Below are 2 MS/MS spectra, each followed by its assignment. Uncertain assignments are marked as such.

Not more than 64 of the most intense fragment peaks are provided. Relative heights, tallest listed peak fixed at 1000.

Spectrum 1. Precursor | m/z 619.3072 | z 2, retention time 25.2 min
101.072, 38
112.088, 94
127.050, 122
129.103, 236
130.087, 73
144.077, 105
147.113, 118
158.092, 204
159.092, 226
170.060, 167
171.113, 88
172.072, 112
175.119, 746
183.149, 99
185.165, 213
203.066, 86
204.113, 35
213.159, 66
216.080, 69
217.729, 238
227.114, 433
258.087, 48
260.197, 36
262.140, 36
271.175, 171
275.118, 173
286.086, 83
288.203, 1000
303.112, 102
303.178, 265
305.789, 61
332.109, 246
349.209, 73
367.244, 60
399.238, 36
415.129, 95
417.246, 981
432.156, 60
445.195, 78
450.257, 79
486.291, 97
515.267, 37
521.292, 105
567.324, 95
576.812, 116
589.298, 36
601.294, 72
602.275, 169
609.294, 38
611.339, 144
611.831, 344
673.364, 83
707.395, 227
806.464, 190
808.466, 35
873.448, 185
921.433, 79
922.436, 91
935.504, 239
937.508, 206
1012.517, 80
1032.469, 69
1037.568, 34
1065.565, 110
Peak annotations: y1 +K = 147.113 | y3 +TT = 349.209 | y4 +T = 450.257 | y5 +A = 521.292 | y7 +SV = 707.395 | y8 +V = 806.464 | y9 +E = 935.504 | b1 +[Carbamidomethyl]-N = 172.072 | b2 +M = 303.112 | b3 +E = 432.156 | y1-H2O = 129.103 | y1-NH3 = 130.087 | b2-NH3 = 286.086 | b3-NH3 = 415.129 | a1 = 144.077 | a2 = 275.118
Best match: [Carbamidomethyl]-NMEVSVATTTK
How sure: more likely than not
Other possibilities: NM[Carbamidomethyl]EVSVATTTK (less likely)
Positional isomers that this scan does not fully resolve.

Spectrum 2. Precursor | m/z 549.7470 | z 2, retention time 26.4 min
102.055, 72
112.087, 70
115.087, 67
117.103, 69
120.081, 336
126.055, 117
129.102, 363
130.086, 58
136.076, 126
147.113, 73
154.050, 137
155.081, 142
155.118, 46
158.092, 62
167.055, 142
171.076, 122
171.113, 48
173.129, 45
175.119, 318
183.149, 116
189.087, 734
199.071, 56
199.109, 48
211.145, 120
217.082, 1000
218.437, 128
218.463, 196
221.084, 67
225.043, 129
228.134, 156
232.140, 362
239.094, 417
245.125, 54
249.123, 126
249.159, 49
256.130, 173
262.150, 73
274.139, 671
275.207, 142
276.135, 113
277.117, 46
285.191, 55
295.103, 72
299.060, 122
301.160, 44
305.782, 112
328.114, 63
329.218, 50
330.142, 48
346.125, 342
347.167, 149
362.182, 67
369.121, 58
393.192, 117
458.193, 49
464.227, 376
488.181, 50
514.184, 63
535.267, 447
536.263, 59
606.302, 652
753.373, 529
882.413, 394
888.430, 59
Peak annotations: y1 +R = 175.119 | y2 +S = 262.150 | y3 +M = 393.192 | y4 +A = 464.227 | y5 +A = 535.267 | y6 +A = 606.302 | y7 +F = 753.373 | y8 +E = 882.413 | b2 +SE = 217.082 | b3 +E = 346.125 | y1-NH3 = 158.092 | y2-NH3 = 245.125 | b2-H2O = 199.071 | b3-H2O = 328.114 | a2 = 189.087 | int. EF-CO = 249.123 | int. EF = 277.117 | E immonium = 102.055 | R-NH3 immonium = 112.087 | F immonium = 120.081
Best match: SEEFAAAMSR
How sure: almost certain
Other possibilities: none in contention

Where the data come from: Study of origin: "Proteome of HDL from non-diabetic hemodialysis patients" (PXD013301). The sample is from Homo sapiens. The protein sample was treated with trypsin for digestion. Acquisition instrument: Q Exactive.